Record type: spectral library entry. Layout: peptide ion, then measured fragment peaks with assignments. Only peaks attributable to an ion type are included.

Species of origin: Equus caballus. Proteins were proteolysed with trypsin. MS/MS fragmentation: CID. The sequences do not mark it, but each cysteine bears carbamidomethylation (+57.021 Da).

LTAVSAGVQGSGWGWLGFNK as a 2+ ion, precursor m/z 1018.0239
[
173.092(349) "int. TA"
215.140(184) "b2"
261.158(999) "y2"
268.166(608) "b3-H2O"
286.178(178) "b3"
357.250(352) "a4"
385.246(281) "b4"
408.223(265) "y3"
454.268(429) "b5-H2O"
465.245(346) "y4"
525.303(305) "b6-H2O"
543.318(413) "b6"
578.327(325) "y5"
600.333(152) "b7"
681.394(219) "b8-H2O"
699.404(282) "b8"
782.398(183) "y15 2+"
821.429(293) "y7"
825.905(182) "y16 2+"
1009.015(206) "prec-H2O 2+"
1151.569(192) "y10"
1208.590(443) "y11"
1336.648(340) "y12"
1435.692(193) "y13"
1492.731(344) "y14"
1650.801(181) "y16"
1651.791(223) "y16 isotope"
]
P(correct): 99%